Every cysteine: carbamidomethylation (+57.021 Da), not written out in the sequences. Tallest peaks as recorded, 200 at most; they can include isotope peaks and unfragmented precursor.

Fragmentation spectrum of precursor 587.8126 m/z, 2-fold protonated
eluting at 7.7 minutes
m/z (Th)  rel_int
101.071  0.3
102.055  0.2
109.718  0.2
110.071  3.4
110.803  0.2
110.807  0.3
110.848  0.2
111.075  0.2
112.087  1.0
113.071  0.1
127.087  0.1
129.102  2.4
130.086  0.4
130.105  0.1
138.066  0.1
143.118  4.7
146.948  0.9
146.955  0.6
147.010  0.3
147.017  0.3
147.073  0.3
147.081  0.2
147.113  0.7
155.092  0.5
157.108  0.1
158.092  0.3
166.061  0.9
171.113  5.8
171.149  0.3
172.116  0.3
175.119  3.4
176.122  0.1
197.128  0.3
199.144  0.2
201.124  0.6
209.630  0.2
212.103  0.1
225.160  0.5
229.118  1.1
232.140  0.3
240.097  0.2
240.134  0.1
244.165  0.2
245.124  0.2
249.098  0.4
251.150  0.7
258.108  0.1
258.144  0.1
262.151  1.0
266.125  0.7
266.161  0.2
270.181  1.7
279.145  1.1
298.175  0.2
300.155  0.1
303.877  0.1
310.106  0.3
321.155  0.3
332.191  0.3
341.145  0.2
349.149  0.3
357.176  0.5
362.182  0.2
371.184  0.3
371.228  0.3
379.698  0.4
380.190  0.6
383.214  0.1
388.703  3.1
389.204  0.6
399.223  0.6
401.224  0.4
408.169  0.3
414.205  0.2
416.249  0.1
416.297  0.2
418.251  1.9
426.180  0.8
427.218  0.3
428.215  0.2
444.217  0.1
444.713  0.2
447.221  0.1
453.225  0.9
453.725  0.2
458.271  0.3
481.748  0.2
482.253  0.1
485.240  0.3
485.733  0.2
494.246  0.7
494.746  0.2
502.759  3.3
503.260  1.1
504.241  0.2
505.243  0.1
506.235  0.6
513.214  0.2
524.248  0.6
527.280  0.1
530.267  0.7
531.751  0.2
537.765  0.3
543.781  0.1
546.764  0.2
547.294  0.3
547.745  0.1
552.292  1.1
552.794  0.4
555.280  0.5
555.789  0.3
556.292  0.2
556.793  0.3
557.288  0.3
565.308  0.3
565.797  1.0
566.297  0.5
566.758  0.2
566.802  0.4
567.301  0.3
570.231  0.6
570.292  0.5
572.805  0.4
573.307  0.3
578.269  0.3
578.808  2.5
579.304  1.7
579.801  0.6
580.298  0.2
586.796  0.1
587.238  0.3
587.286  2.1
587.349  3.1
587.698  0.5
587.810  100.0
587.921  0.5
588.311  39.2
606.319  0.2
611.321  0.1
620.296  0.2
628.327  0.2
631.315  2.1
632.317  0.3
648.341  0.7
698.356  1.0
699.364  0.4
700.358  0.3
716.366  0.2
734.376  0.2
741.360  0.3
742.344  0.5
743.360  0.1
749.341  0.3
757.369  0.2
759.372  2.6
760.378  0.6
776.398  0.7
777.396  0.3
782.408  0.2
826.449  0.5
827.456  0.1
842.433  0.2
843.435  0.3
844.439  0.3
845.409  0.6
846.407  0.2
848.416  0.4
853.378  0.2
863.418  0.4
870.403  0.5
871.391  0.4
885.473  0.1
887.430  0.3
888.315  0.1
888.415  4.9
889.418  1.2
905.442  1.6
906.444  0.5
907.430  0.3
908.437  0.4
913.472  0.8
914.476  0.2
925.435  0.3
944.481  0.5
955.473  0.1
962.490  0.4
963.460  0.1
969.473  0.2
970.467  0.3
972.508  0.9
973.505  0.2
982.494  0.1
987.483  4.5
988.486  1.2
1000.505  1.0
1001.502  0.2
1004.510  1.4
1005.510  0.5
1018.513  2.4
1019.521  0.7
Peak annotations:
- 175.119: y1 +R
- 262.151: y2 +S
- 418.251: y3 +R
- 547.294: y4 +E
- 648.341: y5 +T
- 776.398: y6 +Q
- 388.703: y6²⁺
- 905.442: y7 +E
- 453.225: y7²⁺
- 1004.510: y8 +V
- 502.759: y8²⁺
- 552.292: y9²⁺ +V
- 171.113: b2 +AV
- 270.181: b3 +V
- 399.223: b4 +E
- 527.280: b5 +Q
- 628.327: b6 +T
- 757.369: b7 +E
- 913.472: b8 +R
- 1000.505: b9 +S
- 157.108: y1-H2O
- 158.092: y1-NH3
- 245.124: y2-NH3
- 401.224: y3-NH3
- 530.267: y4-NH3
- 631.315: y5-NH3
- 759.372: y6-NH3
- 379.698: y6-H2O²⁺
- 380.190: y6-NH3²⁺
- 887.430: y7-H2O
- 888.415: y7-NH3
- 444.217: y7-H2O²⁺
- 444.713: y7-NH3²⁺
- 987.483: y8-NH3
- 494.246: y8-NH3²⁺
- 543.781: y9-NH3²⁺
- 982.494: b9-H2O
- 143.118: a2
- 371.228: a4
- 885.473: a8
- 972.508: a9
- 578.808: prec-H2O²⁺
- 587.810: prec²⁺
- 171.149: int. VV-CO
- 199.144: int. VV
- 201.124: int. VE-CO
- 229.118: int. VE
- 240.097: int. EQ-H2O
- 258.108: int. EQ
- 357.176: int. VEQ
- 101.071: immonium Q
- 102.055: immonium E
- 112.087: immonium R-NH3
- 172.116: b2 isotope
- 176.122: y1 isotope
- 389.204: y6²⁺ isotope
- 453.725: y7²⁺ isotope
- 494.746: y8-NH3²⁺ isotope
- 503.260: y8²⁺ isotope
- 552.794: y9²⁺ isotope
- 588.311: prec²⁺ isotope
- 632.317: y5-NH3 isotope
- 760.378: y6-NH3 isotope
- 777.396: y6 isotope
- 889.418: y7-NH3 isotope
- 906.444: y7 isotope
- 914.476: b8 isotope
- 973.505: a9 isotope
- 988.486: y8-NH3 isotope
- 1001.502: b9 isotope
- 1005.510: y8 isotope
Leading candidate: AVVEQTERSR
Reliability: 99%
Competing matches: none in contention
PTMs: none | Chemical formula: C47H83N17O18 | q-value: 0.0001 | Neutral mass: 1173.611 Da

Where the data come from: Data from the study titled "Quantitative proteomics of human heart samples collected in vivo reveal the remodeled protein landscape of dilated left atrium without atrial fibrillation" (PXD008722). The sample was taken from Homo sapiens. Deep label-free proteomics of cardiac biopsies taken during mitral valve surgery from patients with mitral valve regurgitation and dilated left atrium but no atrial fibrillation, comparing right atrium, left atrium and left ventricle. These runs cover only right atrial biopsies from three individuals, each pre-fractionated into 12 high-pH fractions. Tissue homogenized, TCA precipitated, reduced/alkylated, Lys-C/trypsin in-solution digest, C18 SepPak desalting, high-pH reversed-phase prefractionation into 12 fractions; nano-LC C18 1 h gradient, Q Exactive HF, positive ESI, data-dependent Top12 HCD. Proteins were subjected to digestion with trypsin. Acquired with HCD fragmentation.